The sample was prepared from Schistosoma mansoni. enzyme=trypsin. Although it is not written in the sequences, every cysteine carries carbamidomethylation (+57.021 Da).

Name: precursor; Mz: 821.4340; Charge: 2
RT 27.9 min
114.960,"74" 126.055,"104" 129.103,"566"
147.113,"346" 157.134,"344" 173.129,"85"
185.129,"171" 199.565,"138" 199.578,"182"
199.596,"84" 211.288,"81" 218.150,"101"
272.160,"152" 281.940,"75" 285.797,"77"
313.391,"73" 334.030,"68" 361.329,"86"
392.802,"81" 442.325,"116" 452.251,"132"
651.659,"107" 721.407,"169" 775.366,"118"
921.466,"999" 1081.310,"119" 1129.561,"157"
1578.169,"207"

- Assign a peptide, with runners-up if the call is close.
  ALSIQAHPDKEYAAK
Confidence: almost certain, 99%

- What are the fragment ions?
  {"y1-H2O": 129.103, "y1": 147.113, "a2": 157.134, "b2": 185.129, "y2": 218.150, "b3": 272.160, "y4": 452.251, "b7": 721.407, "y8": 921.466, "y10": 1129.561}

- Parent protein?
  Mannose-6-phosphate isomerase (A0A3Q0KIY2), residues 96 to 110.

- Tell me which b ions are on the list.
  b2, b3 and b7.

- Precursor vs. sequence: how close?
  A theoretical m/z of 821.4334 puts the error at +0.7 ppm.

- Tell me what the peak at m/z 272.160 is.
  That's b3 at m/z 272.160, in other words the first 3 residues (ALS), charge 1+.